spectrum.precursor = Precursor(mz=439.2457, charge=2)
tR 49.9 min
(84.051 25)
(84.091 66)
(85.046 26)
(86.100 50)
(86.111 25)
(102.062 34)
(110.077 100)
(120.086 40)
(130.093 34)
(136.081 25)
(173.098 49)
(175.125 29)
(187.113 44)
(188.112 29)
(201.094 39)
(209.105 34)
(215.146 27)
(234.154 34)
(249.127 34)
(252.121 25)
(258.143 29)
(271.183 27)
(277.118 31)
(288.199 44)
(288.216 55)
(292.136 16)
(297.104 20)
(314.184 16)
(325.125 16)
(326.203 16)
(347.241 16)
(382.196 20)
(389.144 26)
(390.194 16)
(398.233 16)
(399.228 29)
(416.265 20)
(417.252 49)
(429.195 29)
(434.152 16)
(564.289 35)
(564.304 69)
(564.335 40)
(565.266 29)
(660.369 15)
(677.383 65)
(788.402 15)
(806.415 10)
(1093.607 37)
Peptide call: AELFELR
Confidence: 99%
Not ruled out: nothing close
Modifications: none | Molecular formula: C40H64N10O12 | Calculated monoisotopic mass: 876.4705 Da | Precursor error: +7.2 ppm | Share of listed intensity explained: 29% | Bonds covered: 6 of 6 | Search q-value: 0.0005 | Species: Helicobacter pylori | Measured neutral mass: 876.477 Da
Peak identities: a2 = 173.098, y1 = 175.125, b2 = 201.094, y2-NH3 = 271.183, y2 = 288.199, ELF internal = 390.194, y3-H2O = 399.228, y3 = 417.252, y4 = 564.304, y5-NH3 = 660.369, y5 = 677.383, y6-H2O = 788.402, y6 = 806.415

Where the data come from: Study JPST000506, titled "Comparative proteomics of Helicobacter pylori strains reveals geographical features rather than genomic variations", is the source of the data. Experimental condition: organism: Helicobacter pylori. Digestion enzyme: trypsin.